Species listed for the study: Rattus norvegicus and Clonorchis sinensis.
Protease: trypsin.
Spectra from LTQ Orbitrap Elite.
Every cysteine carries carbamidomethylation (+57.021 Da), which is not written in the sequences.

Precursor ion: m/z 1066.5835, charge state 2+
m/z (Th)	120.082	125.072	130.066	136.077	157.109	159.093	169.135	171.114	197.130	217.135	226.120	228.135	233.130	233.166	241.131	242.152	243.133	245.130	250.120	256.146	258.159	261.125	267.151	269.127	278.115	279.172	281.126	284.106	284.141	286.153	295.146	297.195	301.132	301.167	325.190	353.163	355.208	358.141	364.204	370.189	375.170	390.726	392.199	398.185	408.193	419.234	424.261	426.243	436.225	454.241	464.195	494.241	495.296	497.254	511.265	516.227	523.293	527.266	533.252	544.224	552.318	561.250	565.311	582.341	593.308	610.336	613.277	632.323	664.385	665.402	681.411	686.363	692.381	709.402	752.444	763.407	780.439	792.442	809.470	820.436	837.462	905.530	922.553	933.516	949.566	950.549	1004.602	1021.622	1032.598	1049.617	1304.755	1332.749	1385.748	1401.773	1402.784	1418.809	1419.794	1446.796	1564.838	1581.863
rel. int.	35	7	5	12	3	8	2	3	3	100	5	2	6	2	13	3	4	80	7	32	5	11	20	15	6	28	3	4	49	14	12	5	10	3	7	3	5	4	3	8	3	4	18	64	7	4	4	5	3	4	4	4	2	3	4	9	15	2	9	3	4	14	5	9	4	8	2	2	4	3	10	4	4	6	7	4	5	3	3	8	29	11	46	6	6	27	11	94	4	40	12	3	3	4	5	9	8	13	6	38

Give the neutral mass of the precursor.
The calculation (m/z − 1.00728) × 2 returns 2131.152 Da.

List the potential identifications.
REPAGVVAGIVPWNYPFFL
Confidence: 0.99
Alternative assignments: n/a

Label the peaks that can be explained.
279.17 → y2
426.24 → y3
523.29 → y4
686.36 → y5
286.15 → b2
454.24 → b4
511.27 → b5
610.34 → b6
709.40 → b7
780.44 → b8
837.46 → b9
419.23 → b9++
950.55 → b10
1049.62 → b11
1332.75 → b13
1446.80 → b14
269.13 → b2-NH3
494.24 → b5-NH3
593.31 → b6-NH3
692.38 → b7-NH3
763.41 → b8-NH3
820.44 → b9-NH3
933.52 → b10-NH3
1032.60 → b11-NH3
258.16 → a2
355.21 → a3
582.34 → a6
681.41 → a7
752.44 → a8
809.47 → a9
922.55 → a10
1021.62 → a11
1304.76 → a13
226.12 → internal-PAG
228.14 → internal-AGV
242.15 → internal-AGI
325.19 → internal-PAGV
375.17 → internal-NYP
392.20 → internal-PFF
398.19 → internal-PWN
408.19 → internal-YPF
424.26 → internal-PAGVV
464.20 → internal-WNY
495.30 → internal-PAGVVA
497.25 → internal-VPWN
561.25 → internal-PWNY
120.08 → Imm-F
136.08 → Imm-Y
159.09 → Imm-W

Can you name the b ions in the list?
b2, b4, b5, b6, b7, b8, b9, b10, b11, b13 and b14.

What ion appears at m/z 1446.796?
The ion observed at m/z 1446.796 is b14. It represents the first 14 residues (REPAGVVAGIVPWN), charge 1+.